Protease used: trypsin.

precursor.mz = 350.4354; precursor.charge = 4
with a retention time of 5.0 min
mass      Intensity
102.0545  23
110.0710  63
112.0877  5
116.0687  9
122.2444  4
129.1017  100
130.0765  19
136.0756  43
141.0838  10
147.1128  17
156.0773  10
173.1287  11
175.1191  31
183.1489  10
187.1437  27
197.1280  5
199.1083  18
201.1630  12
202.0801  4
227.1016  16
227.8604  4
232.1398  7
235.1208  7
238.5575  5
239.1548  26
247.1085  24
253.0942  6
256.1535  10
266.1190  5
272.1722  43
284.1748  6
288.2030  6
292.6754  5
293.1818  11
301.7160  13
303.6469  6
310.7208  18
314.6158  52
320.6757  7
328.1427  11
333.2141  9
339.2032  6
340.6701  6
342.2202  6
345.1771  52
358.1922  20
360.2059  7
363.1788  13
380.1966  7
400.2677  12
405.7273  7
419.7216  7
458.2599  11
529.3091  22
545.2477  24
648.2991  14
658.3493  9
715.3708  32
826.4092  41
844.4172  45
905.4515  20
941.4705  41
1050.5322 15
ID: KTDLPEGEEKPR (99%)
Modifications: none
Elemental formula: C59H99N17O22
Peptide ends: one end was not made by the enzyme
Explained peaks: imm(E) (102.05), imm(R-NH3) (112.09), y1 (175.12), y4-H2O^2+ (256.15), y2 (272.17), y5-H2O^2+ (320.68), b3 (345.18), y6^2+ (358.19), y3 (400.27), b4 (458.26), y4 (529.31), y5 (658.35), y6 (715.37), y7-H2O (826.41), y7 (844.42), y8 (941.47)